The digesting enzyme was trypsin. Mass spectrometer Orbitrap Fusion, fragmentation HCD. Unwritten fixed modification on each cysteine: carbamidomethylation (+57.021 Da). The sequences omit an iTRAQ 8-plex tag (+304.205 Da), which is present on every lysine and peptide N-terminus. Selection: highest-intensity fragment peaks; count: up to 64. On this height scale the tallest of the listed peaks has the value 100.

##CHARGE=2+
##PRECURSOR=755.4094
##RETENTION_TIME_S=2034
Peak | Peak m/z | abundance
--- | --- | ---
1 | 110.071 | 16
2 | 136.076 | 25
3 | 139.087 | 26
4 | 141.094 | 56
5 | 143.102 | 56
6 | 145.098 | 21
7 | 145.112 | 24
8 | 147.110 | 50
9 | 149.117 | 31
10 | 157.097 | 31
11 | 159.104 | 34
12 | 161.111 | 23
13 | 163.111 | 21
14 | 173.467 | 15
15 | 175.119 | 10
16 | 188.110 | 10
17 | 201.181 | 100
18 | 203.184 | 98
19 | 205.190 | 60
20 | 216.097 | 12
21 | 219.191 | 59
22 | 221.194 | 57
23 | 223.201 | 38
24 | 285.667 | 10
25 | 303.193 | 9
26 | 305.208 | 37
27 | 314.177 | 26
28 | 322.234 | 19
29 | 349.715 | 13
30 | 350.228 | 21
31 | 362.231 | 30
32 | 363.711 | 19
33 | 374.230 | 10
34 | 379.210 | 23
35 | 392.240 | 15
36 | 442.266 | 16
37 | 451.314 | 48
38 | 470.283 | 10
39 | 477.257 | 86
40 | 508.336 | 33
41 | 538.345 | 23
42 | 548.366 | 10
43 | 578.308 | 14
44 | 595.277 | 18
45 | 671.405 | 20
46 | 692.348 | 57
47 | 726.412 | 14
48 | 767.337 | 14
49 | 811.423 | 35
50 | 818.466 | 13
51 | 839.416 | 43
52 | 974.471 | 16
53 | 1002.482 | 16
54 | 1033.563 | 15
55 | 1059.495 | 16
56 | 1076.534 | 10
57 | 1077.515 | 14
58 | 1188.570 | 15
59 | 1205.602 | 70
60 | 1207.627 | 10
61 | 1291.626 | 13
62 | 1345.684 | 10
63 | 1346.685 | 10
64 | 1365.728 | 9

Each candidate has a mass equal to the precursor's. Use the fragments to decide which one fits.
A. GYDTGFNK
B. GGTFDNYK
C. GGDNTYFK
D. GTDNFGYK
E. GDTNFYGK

(E)
b and y ion matches: 3 for A, 3 for B, 3 for C, 8 for D and 12 for E.

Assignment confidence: firm
Fragment ions:
136.076,immonium Y
305.208,tag ion
362.231,b1
451.314,y1
477.257,b2
508.336,y2
578.308,b3
671.405,y3
692.348,b4
811.423,a5
818.466,y4
839.416,b5
1002.482,b6
1033.563,y6
1059.495,b7